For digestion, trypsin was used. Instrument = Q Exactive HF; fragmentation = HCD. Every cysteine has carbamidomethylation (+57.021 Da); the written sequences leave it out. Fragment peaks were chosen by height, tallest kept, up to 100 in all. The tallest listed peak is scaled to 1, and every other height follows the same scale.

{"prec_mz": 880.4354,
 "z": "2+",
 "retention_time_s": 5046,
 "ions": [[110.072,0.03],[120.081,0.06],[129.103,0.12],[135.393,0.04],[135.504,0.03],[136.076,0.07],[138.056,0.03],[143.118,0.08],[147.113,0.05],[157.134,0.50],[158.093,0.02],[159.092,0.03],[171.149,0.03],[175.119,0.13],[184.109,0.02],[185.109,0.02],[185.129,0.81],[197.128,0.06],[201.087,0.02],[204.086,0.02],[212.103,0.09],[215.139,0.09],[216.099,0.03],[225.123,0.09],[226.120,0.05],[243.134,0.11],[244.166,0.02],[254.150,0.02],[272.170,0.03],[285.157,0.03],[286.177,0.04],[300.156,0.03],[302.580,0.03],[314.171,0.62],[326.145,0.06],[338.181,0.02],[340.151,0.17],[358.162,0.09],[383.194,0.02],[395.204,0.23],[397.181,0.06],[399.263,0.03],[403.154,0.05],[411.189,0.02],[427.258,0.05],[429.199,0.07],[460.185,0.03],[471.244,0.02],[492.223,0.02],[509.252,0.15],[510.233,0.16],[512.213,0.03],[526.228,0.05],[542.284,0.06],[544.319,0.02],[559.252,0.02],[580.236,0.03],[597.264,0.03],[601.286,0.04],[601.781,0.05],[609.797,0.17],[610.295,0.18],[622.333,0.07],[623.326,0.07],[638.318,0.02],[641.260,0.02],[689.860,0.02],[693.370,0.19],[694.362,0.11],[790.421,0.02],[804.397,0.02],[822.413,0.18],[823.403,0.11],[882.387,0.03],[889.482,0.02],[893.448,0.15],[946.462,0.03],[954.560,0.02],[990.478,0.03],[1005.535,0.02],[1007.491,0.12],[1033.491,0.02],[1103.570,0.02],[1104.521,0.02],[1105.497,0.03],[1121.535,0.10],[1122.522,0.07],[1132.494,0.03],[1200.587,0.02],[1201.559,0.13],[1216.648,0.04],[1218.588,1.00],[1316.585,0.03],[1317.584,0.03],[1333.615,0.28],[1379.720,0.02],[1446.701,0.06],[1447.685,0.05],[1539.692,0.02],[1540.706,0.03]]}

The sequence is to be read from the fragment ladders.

A precursor at m/z 880.4354 with charge 2+ means a neutral mass of 1758.856 Da.

Reading the y ions from the C-terminus, with water plus a proton (19.018) as the start:
y1 175.119: +156.101 = R
y2 338.181: +163.062 = Y
y3 395.204: +57.023 = G
y4 509.252: +114.048 = N
y5 622.333: +113.081 = L/I
y6 693.370: +71.037 = A
y7 822.413: +129.043 = E
y8 893.448: +71.035 = A
y9 1007.491: +114.043 = N
y10 1121.535: +114.044 = N
y11 1218.588: +97.053 = P
y12 1333.615: +115.027 = D
y13 1446.701: +113.086 = L/I
Mass difference, last y ion to MH+: 313.16 = a gap (residues unknown)

Take a proton (1.007) as the start and read the b series from the N-terminus:
b2 185.129: +184.122 = a gap consistent with A + L/I
b3 314.171: +129.042 = E
b4 427.258: +113.087 = L/I
b5 542.284: +115.026 = D

So far the sequence reads (184.122 Da)ELDPNNAEALNGYR, with masses in place of the unread parts. Read L as L or I.

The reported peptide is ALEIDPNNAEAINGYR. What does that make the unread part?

The gap of 184.122 is AL, calculated 184.121.
The whole peptide comes to 1758.854 Da, against 1758.856 measured.

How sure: almost certain
Explained peaks:
1218.588 y11
185.129 b2
314.171 b3
157.134 a2
1333.615 y12
395.204 y3
693.370 y6
822.413 y7
610.295 y11^2 isotope
340.151 int. EID-H2O
609.797 y11^2
893.448 y8
509.252 y4
175.119 y1
1201.559 y11-NH3
1007.491 y9
243.134 int. LE
1121.535 y10
225.123 int. LE-H2O
212.103 int. PN
358.162 int. EID
215.139 int. LE-CO
136.076 imm(Y)
622.333 y5
542.284 b5
1446.701 y13
326.145 int. PNN
397.181 int. PNNA
526.228 int. PNNAE
427.258 b4
601.286 y11-NH3^2
286.177 a3
399.263 a4
1317.584 y12-NH3 isotope
285.157 int. ING
1316.585 y12-NH3
597.264 int. PNNAEA
492.223 y4-NH3
471.244 int. LEID
1200.587 y11-H2O
804.397 y7-H2O
158.093 y1-NH3
184.109 int. PN-CO
201.087 int. AE
338.181 y2